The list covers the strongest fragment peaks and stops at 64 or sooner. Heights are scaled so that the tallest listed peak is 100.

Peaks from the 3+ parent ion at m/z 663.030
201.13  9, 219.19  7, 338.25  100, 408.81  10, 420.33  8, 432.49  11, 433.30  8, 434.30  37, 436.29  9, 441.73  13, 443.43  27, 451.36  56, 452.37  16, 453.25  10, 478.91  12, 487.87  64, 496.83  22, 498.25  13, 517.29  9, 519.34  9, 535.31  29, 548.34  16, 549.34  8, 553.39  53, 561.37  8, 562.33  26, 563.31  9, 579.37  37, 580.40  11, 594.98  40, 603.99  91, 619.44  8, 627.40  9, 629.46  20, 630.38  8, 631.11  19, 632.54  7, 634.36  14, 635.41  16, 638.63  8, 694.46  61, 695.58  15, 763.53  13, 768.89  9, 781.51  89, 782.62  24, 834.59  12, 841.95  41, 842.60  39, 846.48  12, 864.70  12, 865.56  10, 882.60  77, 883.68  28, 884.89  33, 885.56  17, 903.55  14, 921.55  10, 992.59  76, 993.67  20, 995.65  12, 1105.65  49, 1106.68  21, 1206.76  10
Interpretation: (itraq8)-ETPTTSAITSDQK(itraq8)
Confidence: 99%
Mods: an iTRAQ 8-plex tag on the N-terminus and an iTRAQ 8-plex tag on K13
Chemical formula: C70[13C]14H143N21[15N]2O31
Calculated monoisotopic mass: 1986.0731 Da
Bonds covered: 11 of 12
Peak assignments:
434.30: b1
451.36: y1
452.37: y1 isotope
487.87: b7-H2O++
496.83: b7++
498.25: y6++
517.29: b2-H2O
535.31: b2
553.39: b8++
561.37: y2-H2O
579.37: y2
580.40: y2 isotope
594.98: b9-H2O++
603.99: b9++
632.54: b3
638.63: b10-H2O++
694.46: y3
695.58: y3 isotope
768.89: b12++
781.51: y4
782.62: y4 isotope
834.59: b5
882.60: y5
883.68: y5 isotope
903.55: b6-H2O
921.55: b6
992.59: b7
993.67: b7 isotope
995.65: y6
1105.65: b8
1106.68: b8 isotope
1206.76: b9

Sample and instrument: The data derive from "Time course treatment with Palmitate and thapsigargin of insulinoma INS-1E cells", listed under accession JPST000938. Derived from Rattus rattus. Digested with trypsin. Instrument: LTQ Orbitrap Velos; fragmentation: CID. Low-resolution MS/MS; allow 0.5 m/z on fragment masses.